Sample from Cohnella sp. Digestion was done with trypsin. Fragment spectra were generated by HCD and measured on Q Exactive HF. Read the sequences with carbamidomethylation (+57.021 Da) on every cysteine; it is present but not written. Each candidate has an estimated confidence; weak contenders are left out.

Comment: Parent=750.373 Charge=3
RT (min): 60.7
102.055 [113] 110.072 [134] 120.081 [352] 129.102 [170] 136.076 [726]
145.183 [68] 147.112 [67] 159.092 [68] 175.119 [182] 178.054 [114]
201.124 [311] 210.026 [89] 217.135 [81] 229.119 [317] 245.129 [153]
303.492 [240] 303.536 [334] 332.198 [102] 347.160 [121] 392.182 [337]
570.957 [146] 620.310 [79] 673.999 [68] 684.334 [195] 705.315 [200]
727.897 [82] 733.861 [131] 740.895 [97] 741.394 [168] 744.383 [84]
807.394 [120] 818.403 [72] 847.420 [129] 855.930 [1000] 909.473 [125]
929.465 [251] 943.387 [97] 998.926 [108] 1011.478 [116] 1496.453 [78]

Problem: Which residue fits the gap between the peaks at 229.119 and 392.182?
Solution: The residue matching the gap of 163.063 is tyrosine (Y), residue mass 163.063.

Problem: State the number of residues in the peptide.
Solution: The peptide has 19 residues.

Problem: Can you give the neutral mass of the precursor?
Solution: From (m/z − 1.00728) × 3 we get 2248.097 Da.

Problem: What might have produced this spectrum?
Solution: {"DLYFPFVGQLNHIGGQQCR": "99%"}

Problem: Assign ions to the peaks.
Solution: 175.119 = y1+, 705.315 = y6+, 818.403 = y7+, 684.334 = y12++, 855.930 = y15++, 929.465 = y16++, 229.119 = b2+, 392.182 = b3+, 847.420 = y15-NH3++, 201.124 = a2+, 217.135 = internal FP-CO, 245.129 = internal FP, 110.072 = immonium H, 120.081 = immonium F, 136.076 = immonium Y